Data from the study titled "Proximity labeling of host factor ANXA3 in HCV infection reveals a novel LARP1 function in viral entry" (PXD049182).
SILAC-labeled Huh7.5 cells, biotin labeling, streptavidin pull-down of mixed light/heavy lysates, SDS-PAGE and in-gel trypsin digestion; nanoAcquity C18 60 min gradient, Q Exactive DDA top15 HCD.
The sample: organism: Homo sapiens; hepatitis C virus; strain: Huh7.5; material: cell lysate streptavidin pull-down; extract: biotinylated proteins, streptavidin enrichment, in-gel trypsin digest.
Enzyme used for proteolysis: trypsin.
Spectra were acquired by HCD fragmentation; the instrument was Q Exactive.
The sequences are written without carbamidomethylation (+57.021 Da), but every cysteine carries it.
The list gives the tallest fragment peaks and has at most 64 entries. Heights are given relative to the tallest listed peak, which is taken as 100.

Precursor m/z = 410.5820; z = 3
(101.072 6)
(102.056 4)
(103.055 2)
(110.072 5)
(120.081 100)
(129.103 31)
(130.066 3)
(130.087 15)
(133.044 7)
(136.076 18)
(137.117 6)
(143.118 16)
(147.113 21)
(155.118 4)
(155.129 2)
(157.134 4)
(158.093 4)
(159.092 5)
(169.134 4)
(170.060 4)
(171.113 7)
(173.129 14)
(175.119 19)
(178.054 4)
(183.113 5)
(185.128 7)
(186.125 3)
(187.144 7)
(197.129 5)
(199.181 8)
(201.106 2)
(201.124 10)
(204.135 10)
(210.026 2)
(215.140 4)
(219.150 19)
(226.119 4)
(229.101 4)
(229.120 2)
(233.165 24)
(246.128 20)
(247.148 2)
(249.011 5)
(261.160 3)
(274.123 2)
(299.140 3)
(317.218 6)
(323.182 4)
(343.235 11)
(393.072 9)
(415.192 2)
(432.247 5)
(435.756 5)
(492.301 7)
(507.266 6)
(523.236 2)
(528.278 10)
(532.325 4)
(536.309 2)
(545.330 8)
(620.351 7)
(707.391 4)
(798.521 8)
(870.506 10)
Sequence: none found
Measured neutral mass: 1228.724 Da